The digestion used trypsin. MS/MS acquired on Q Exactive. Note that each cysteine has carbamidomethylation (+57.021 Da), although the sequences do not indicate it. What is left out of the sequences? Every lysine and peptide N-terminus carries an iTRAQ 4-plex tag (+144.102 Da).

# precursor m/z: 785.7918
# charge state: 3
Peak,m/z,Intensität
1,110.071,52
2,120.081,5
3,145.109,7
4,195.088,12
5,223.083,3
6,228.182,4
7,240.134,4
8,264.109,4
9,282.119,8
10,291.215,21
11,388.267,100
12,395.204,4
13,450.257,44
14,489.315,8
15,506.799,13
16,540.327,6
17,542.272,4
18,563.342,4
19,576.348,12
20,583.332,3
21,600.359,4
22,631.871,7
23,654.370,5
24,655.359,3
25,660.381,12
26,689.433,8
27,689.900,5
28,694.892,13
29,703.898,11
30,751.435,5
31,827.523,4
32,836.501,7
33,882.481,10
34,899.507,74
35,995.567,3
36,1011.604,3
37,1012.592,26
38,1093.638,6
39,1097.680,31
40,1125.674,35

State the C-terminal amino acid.
Lysine (K)

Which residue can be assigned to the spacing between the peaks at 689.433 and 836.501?
Measured gap 147.068 versus residue mass 147.068: a match to phenylalanine (F).

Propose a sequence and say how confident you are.
  LRGEALDLLHGSLFLSTPK: very high, 99%

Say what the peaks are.
291.215 y1, 388.267 y2, 489.315 y3, 576.348 y4, 689.433 y5, 836.501 y6, 1093.638 y9, 600.359 b4, 899.507 b7, 450.257 b7^2+, 1012.592 b8, 506.799 b8^2+, 1125.674 b9, 563.342 b9^2+, 631.871 b10^2+, 660.381 b11^2+, 703.898 b12^2+, 583.332 b4-NH3, 654.370 b5-NH3, 882.481 b7-NH3, 995.567 b8-NH3, 694.892 b12-H2O^2+, 751.435 b13-H2O^2+, 1097.680 a9, 195.088 HG internal, 264.109 HGS-H2O internal, 282.119 HGS internal, 395.204 LHGS internal, 110.071 H immonium, 120.081 F immonium, 145.109 intact tag

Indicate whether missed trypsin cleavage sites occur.
1 altogether: after R2.

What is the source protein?
L-lactate dehydrogenase C chain (Ldhc, P00342), residues 58 to 76.